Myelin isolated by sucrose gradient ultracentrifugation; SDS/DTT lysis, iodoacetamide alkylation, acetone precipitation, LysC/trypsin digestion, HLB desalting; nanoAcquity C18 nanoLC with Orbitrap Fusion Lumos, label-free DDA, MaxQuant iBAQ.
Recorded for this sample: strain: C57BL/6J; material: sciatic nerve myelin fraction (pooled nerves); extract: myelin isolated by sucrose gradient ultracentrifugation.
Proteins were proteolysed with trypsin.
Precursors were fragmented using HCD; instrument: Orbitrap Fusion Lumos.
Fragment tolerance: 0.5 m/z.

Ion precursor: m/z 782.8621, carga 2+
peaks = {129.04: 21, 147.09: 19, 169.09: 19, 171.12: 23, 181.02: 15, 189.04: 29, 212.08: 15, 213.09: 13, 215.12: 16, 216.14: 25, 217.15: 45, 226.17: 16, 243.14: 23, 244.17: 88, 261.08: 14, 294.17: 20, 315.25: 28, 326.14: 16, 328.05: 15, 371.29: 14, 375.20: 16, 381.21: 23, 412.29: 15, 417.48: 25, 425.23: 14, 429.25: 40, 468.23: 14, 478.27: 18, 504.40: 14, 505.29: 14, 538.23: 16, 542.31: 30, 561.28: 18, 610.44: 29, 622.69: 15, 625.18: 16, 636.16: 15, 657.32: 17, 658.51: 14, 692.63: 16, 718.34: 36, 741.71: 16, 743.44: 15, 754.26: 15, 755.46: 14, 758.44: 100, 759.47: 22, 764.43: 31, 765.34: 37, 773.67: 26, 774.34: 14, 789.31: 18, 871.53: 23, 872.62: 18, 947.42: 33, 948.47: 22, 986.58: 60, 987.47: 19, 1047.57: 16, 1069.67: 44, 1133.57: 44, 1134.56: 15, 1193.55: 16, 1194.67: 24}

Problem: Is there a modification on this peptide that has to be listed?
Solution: Yes. To be listed: oxidation on M5.

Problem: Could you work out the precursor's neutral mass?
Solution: Neutral mass = 2 × (m/z − 1.00728) = 1563.710 Da.

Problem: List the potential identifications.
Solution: SESQM[Oxidation]DITDINAPK
Reliability: very high, 99%
Next best: none

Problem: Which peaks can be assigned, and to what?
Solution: y1-H2O at 129.04, y1 at 147.09, a2 at 189.04, b2 at 217.15, y2-H2O at 226.17, y2 at 244.17, y3 at 315.25, y4-NH3 at 412.29, y4 at 429.25, y5 at 542.31, b5-H2O at 561.28, y6 at 657.32, y7 at 758.44, y7 iso1 at 759.47, b7-H2O at 789.31, y8 at 871.53, y9 at 986.58, y9 iso1 at 987.47, y10 at 1133.57, y10 iso1 at 1134.56

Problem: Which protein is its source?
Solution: Neprilysin (Mme, Q61391), residues 4 to 17.

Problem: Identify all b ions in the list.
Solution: b2.

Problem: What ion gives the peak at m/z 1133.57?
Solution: That peak, m/z 1133.57, is y10: the last 10 residues (MDITDINAPK), charge 1+.

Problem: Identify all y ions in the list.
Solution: y1, y2, y3, y4, y5, y6, y7, y8, y9 and y10.